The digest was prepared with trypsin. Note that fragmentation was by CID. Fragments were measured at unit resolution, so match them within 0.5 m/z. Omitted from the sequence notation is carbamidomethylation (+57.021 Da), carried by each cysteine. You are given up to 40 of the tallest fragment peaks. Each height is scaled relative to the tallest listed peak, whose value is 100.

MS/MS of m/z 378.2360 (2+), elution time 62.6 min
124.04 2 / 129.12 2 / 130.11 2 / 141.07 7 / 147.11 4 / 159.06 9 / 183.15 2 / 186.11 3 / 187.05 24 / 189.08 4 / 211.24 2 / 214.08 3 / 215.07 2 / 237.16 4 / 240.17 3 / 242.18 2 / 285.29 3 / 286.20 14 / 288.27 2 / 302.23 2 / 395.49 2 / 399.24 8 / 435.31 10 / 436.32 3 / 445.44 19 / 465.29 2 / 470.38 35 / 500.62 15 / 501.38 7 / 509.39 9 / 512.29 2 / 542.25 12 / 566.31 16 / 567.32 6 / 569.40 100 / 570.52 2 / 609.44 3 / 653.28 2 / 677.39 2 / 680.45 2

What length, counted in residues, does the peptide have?
The peptide is 7 residues long.

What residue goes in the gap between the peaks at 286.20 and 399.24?
The gap equals 113.04 and corresponds to leucine or isoleucine (L/I), which has a residue mass of 113.08.

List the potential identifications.
1. GEVIPLK	95%

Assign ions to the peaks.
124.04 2 ? / 129.12 2 y1-H2O / 130.11 2 ? / 141.07 7 ? / 147.11 4 y1 / 159.06 9 a2 / 183.15 2 ? / 186.11 3 ? / 187.05 24 b2 / 189.08 4 ? / 211.24 2 ? / 214.08 3 ? / 215.07 2 ? / 237.16 4 ? / 240.17 3 ? / 242.18 2 y2-H2O / 285.29 3 y5^2 / 286.20 14 b3 / 288.27 2 ? / 302.23 2 ? / 395.49 2 ? / 399.24 8 b4 / 435.31 10 ? / 436.32 3 ? / 445.44 19 ? / 465.29 2 ? / 470.38 35 y4 / 500.62 15 ? / 501.38 7 ? / 509.39 9 ? / 512.29 2 ? / 542.25 12 ? / 566.31 16 ? / 567.32 6 ? / 569.40 100 y5 / 570.52 2 y5 isotope / 609.44 3 b6 / 653.28 2 ? / 677.39 2 ? / 680.45 2 y6-H2O

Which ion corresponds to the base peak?
m/z 569.40 is labelled y5, which refers to the last 5 residues (VIPLK), charge 1+.

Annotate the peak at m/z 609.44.
m/z 609.44 represents b6, namely the first 6 residues (GEVIPL), charge 1+.